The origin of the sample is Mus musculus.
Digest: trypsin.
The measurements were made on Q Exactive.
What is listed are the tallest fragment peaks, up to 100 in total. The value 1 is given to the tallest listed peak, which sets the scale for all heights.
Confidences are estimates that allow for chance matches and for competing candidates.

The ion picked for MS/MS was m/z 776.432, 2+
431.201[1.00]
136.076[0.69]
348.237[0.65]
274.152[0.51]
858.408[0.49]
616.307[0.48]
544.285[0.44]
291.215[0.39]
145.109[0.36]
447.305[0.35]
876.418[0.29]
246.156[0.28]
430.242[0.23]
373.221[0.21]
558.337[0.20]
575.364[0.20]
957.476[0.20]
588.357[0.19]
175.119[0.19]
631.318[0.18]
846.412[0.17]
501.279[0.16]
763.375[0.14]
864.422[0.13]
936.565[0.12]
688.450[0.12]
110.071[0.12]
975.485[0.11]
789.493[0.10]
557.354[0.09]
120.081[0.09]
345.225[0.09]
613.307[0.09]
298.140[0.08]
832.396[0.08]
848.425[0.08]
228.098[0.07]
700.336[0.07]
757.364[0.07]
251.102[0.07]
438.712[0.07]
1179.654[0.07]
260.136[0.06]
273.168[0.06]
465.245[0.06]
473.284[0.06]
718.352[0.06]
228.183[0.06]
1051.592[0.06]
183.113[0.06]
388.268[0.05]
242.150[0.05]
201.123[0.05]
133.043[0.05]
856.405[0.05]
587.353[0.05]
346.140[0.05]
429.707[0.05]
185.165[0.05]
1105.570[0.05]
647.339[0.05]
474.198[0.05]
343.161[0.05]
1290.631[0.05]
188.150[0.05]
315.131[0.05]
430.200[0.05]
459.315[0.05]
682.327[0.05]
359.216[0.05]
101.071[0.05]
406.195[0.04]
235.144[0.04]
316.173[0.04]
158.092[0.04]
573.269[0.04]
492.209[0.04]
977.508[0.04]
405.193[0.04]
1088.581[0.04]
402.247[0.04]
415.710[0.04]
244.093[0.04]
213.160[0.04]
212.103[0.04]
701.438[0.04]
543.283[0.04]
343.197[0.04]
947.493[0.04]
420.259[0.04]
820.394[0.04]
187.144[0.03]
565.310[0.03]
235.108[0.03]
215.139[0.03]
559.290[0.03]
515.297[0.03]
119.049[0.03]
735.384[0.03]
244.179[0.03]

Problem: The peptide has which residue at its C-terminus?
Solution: Residue: lysine (K).

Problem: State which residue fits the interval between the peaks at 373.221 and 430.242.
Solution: The residue mass of glycine (G) is 57.021, which matches the gap of 57.021.

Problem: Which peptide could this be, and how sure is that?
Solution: (itraq4)-EVGADFTIQVGK(itraq4) [0.99]

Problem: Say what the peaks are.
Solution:
immonium Q: 101.07
immonium F: 120.08
tag ion: 145.11
int. GAD: 244.09
a1: 246.16
b1: 274.15
y1: 291.22
int. VGAD: 343.16
int. TIQ: 343.20
a2: 345.23
y2: 348.24
b2: 373.22
a3: 402.25
b3: 430.24
y3: 447.31
a4: 473.28
b4: 501.28
y4-18: 557.35
y4-17: 558.34
y4: 575.36
b5: 616.31
y5: 688.45
a6: 735.38
b6: 763.38
y6: 789.49
b7-18: 846.41
b7: 864.42
y7: 936.57
b8: 977.51
y8: 1051.59
b9: 1105.57
y10: 1179.65

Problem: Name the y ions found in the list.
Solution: y1, y2, y3, y4, y5, y6, y7, y8 and y10.